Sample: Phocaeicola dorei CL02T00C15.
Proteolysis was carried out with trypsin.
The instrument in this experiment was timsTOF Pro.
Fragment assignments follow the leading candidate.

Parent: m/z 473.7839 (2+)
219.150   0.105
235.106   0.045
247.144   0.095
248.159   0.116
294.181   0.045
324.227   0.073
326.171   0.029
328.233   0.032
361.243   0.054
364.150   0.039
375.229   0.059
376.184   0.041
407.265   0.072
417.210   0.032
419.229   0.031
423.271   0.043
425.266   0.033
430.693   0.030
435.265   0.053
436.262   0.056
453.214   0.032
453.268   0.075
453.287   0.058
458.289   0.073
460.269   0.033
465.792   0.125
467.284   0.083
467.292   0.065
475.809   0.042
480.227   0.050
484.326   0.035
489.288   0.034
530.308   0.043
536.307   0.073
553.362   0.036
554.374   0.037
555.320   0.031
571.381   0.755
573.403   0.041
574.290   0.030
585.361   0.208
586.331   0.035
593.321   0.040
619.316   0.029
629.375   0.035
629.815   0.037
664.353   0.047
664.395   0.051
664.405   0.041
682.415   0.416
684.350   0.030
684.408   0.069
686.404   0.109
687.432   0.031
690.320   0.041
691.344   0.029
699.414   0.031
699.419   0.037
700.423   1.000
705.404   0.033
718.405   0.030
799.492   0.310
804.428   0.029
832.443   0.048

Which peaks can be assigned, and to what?
248.159 is y2, 361.243 is y3, 571.381 is y5, 700.423 is y6, 799.492 is y7, 247.144 is b2, 376.184 is b3, 586.331 is b5, 699.414 is b6, 553.362 is y5-H2O, 682.415 is y6-H2O, 219.150 is a2, 324.227 is int. PLI, 326.171 is int. VEP, 453.268 is int. EPLI

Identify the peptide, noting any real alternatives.
- FVEPLITK | 98%

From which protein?
Large ribosomal subunit protein bL17 (rplQ, A0AAX2QYJ0), residues 47 to 54.

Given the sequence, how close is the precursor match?
The m/z should be 473.7840 in theory, so the error is -0.3 ppm.